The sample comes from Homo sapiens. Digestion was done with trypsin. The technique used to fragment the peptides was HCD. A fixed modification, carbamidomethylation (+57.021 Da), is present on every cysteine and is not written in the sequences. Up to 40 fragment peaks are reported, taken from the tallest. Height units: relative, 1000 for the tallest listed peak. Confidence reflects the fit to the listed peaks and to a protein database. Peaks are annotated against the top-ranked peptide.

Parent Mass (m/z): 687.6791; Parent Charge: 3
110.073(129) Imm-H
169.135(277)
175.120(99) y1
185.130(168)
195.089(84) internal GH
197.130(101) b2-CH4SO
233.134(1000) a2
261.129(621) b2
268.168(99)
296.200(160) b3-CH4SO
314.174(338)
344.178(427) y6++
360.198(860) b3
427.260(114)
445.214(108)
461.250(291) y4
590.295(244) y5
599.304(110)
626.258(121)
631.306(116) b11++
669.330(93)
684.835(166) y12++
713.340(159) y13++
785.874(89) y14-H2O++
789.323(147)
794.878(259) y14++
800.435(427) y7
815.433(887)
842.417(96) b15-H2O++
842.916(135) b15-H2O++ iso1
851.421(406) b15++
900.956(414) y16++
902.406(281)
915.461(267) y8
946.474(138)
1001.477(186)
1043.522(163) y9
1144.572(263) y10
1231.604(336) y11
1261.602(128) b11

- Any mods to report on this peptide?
  Yes, the peptide bears oxidation on M1.

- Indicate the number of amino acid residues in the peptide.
  18 residues long.

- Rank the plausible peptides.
  M(+15.99)LVLYGHSTQDLPETNAR
Conf.: 99%

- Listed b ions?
  b2, b3, b11 and b15.

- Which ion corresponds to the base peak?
  m/z 233.134 corresponds to a2, i.e. the first 2 residues (ML), charge 1+, minus CO.

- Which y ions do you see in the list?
  y1, y4, y5, y6, y7, y8, y9, y10, y11, y12, y13, y14 and y16.